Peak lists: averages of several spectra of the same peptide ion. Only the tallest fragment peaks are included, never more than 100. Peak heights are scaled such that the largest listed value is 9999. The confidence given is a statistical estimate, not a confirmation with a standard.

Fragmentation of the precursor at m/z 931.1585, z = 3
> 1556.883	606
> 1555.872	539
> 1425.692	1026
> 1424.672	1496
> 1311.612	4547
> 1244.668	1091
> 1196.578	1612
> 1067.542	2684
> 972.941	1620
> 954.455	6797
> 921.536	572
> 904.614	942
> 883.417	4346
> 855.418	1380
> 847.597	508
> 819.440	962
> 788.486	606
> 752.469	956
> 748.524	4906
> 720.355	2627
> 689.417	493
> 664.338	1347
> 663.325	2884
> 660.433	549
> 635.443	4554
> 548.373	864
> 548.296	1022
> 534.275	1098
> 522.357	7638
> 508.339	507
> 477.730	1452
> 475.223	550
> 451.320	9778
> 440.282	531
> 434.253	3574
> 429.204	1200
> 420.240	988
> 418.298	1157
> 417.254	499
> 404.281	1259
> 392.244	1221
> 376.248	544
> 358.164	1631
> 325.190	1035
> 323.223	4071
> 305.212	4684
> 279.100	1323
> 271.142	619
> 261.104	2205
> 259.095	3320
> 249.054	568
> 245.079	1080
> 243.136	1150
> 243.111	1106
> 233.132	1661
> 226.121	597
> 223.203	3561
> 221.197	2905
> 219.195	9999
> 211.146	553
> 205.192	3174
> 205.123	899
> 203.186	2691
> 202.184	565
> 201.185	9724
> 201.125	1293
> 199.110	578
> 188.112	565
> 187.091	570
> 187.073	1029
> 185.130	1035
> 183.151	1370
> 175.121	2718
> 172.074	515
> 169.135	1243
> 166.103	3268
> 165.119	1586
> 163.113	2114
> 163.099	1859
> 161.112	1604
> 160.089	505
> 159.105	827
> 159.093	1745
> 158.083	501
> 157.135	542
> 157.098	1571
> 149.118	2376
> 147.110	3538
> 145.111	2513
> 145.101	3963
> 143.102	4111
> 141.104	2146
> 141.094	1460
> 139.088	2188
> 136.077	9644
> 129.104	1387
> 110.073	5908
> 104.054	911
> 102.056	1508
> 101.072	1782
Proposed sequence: (itraq8)-ENN(deam)GYALEDLYDANGVLIAK(itraq8)
Reliability: secure, 98%
Modifications: an iTRAQ 8-plex tag on the N-terminus, deamidation on N3 and an iTRAQ 8-plex tag on K20
Monoisotopic mass: 2790.4537 Da
Explained intensity: 39%
Bond coverage: 16 of 19
Order not shown by the fragments: Y11-N14
Peaks accounted for:
| m/z | ion |
|---|---|
| 102.056 | imm(E) |
| 136.077 | imm(Y) |
| 243.111 | internal-ANG |
| 271.142 | internal-NGV |
| 305.212 | intact tag |
| 358.164 | internal-LED |
| 429.204 | internal-ALED |
| 434.253 | b1 |
| 451.320 | y1 |
| 522.357 | y2 |
| 548.296 | b2 |
| 635.443 | y3 |
| 663.325 | b3 |
| 664.338 | b3+i |
| 720.355 | b4 |
| 748.524 | y4 |
| 847.597 | y5 |
| 855.418 | a5 |
| 883.417 | b5 |
| 904.614 | y6 |
| 954.455 | b6 |
| 1067.542 | b7 |
| 1196.578 | b8 |
| 1311.612 | b9 |
| 1424.672 | b10 |
| 1425.692 | b10+i |

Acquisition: This one is from Escherichia coli. Note that fragmentation was by HCD.